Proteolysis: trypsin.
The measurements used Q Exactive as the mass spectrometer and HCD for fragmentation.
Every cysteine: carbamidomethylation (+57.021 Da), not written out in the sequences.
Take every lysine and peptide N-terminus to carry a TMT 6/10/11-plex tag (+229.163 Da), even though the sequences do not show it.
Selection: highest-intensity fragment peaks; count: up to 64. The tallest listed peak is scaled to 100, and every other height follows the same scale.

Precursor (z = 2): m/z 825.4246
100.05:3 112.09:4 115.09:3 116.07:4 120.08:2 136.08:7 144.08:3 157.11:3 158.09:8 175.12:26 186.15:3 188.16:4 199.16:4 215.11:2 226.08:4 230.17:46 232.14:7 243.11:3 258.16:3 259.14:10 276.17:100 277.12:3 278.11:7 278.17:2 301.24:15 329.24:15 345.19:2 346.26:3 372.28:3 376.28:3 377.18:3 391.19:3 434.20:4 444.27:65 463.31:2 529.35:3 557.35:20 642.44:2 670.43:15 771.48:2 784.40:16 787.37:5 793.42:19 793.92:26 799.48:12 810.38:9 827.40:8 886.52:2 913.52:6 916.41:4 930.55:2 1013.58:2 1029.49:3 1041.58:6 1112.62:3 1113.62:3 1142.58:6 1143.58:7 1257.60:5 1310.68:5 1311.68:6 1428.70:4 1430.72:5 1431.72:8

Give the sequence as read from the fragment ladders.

A neutral mass of 1648.835 Da follows from the precursor at m/z 825.4246 with charge 2+.

y series, C-terminal residue first, counted from water plus a proton (19.018):
y1 175.12: +156.10 = R
y2 276.17: +101.05 = T
y3 391.19: +115.02 = D
Remaining mass between the last y ion and MH+: 1258.65 = residues left unassigned

The b ions, taken from the N-terminus, build up from a proton (1.007):
b1 329.24: +328.23 = V with the terminal +229.16
b2 444.27: +115.03 = D
b3 557.35: +113.08 = L/I
b4 670.43: +113.08 = L/I
b5 799.48: +129.05 = E
b6 913.52: +114.04 = N
b7 1041.58: +128.06 = Q
b8 1112.62: +71.04 = A

From b 1112.62, y 391.19 and the neutral mass: 147.04 = M(+15.99)

The peptide VDILENQAM(ox)DTR is the match, with a theoretical mass of 1648.829 Da. The mass differences alone cannot distinguish L from I.

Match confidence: 99%
Fragment assignments:
m/z 112.09: Imm-R-NH3
m/z 157.11: y1-H2O
m/z 158.09: y1-NH3
m/z 175.12: y1
m/z 215.11: NQ-CO internal
m/z 230.17: tag ion
m/z 243.11: NQ internal
m/z 258.16: y2-H2O
m/z 259.14: y2-NH3
m/z 276.17: y2
m/z 301.24: a1
m/z 329.24: b1
m/z 391.19: y3
m/z 444.27: b2
m/z 529.35: a3
m/z 557.35: b3
m/z 642.44: a4
m/z 670.43: b4
m/z 771.48: a5
m/z 787.37: y7-CH4SO
m/z 793.42: prec-CH4SO^2
m/z 793.92: prec-CH4SO^2+i
m/z 799.48: b5
m/z 913.52: b6
m/z 916.41: y8-CH4SO
m/z 1013.58: a7
m/z 1029.49: y9-CH4SO
m/z 1041.58: b7
m/z 1112.62: b8
m/z 1113.62: b8+i
m/z 1142.58: y10-CH4SO
m/z 1143.58: y10-CH4SO+i
m/z 1257.60: y11-CH4SO
m/z 1310.68: b10-CH4SO
m/z 1311.68: b10-CH4SO+i